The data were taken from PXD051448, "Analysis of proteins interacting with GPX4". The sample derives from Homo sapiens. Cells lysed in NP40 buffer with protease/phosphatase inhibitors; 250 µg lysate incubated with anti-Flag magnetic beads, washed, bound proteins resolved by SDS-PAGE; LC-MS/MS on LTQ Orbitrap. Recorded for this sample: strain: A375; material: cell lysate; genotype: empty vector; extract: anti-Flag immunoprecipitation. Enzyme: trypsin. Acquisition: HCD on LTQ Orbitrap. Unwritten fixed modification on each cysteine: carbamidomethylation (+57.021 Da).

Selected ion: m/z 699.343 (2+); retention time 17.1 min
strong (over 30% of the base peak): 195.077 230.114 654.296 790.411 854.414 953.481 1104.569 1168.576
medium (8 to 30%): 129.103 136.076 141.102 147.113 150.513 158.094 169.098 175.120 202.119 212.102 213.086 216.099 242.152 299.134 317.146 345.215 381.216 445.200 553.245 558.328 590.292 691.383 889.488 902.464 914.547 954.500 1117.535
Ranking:
  TQSQVSITCM(+15.99)VK: 99%
Formula: C56H100N16O21S2
Matched intensity: 69%
Bonds covered: 7 of 11
Termini: one end was not made by the enzyme
Order not shown by the fragments: T1-Q2, S6-I7, C9-V11
Annotation: 129.103 -> y1-H2O; 147.113 -> y1; 202.119 -> a2; 212.102 -> b2-H2O; 213.086 -> b2-NH3; 216.099 -> QS internal; 230.114 -> b2; 299.134 -> b3-H2O; 317.146 -> b3; 445.200 -> b4; 553.245 -> y4; 654.296 -> y5; 790.411 -> y7-CH4SO; 854.414 -> y7; 889.488 -> y8-CH4SO; 953.481 -> y8; 1104.569 -> y10-CH4SO; 1168.576 -> y10